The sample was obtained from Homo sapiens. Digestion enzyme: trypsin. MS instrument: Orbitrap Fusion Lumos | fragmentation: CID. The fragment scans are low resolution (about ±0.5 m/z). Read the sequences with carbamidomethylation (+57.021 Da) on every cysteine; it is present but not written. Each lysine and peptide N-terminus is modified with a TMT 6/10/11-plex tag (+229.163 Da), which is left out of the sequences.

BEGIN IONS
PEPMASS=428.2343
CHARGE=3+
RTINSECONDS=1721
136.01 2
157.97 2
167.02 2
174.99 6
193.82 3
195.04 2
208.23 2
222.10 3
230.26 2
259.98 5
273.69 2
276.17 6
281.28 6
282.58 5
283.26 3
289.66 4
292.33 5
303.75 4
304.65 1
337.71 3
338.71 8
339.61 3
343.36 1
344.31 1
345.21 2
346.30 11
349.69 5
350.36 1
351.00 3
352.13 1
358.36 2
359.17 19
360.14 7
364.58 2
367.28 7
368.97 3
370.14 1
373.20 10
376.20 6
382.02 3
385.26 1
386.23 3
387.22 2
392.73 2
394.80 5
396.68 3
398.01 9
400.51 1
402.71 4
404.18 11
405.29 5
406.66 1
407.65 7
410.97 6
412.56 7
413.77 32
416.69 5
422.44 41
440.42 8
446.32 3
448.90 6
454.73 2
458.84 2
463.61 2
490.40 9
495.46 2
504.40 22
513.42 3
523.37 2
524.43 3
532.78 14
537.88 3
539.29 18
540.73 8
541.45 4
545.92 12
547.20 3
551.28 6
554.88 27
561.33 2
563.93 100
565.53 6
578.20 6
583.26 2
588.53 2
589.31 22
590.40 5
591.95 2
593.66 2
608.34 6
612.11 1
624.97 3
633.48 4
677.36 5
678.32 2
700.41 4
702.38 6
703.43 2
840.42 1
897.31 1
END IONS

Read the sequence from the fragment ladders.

The neutral mass of the precursor (m/z 428.2343, 3+) is 1281.681 Da.

y series, reading in from the C-terminus, initial value water plus a proton (19.018):
y1 174.99: +155.97 = R
y2 276.17: +101.18 = T
y3 404.18: +128.01 = Q
y4 563.93: +159.75 = C(+57.02)
y5 677.36: +113.43 = L/I
What remains between the final y ion and the whole peptide (MH+)? 605.33 = an unread stretch

Partial sequence: <605.33>LCQTR. Mass does not tell L from I, so L stands for either.

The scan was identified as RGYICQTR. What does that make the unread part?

Gap 605.33 -> [+229.1629]-RGY (605.349)
Total: 1281.681 Da calculated, 1281.681 Da from the precursor.

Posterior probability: 0.99
What each peak is: 174.99 = y(1), 276.17 = y(2), 404.18 = y(3), 563.93 = y(4), 677.36 = y(5), 386.23 = b(1), 504.40 = b(6)++, 554.88 = b(7)++, 589.31 = b(3)-NH3, 545.92 = b(7)-H2O++, 422.44 = precursor-H2O+++, 590.40 = b(3)-NH3 iso1, 678.32 = y(5) iso1